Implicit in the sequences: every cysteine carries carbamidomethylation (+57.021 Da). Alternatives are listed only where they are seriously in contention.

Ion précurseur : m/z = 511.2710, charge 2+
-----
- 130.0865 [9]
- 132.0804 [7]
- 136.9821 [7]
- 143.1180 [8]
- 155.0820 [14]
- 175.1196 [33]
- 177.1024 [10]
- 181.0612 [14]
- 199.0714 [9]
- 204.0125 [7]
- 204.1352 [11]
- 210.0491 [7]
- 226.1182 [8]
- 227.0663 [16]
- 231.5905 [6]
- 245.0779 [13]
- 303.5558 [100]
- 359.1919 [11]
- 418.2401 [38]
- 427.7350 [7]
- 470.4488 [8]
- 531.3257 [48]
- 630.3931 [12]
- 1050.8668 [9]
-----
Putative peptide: EDFVLTAAR [99%]
Calculated monoisotopic mass: 1020.5240 Da | Precursor error: +3.4 ppm | Explained intensity: 39% | Protein: Cathepsin G (CTSG, A0A5F5PKL6) | Taxon: Equus caballus | Order not shown by the fragments: E1-D2, T6-A8
Matched peaks: 175.1196 y1, 418.2401 y4, 531.3257 y5, 630.3931 y6, 245.0779 b2, 227.0663 b2-H2O

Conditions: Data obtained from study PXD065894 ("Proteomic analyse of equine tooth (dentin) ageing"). The origin of the sample is Equus caballus. The sample: material: dentin. Protein cleavage by trypsin. Note that the instrument was Q Exactive HF.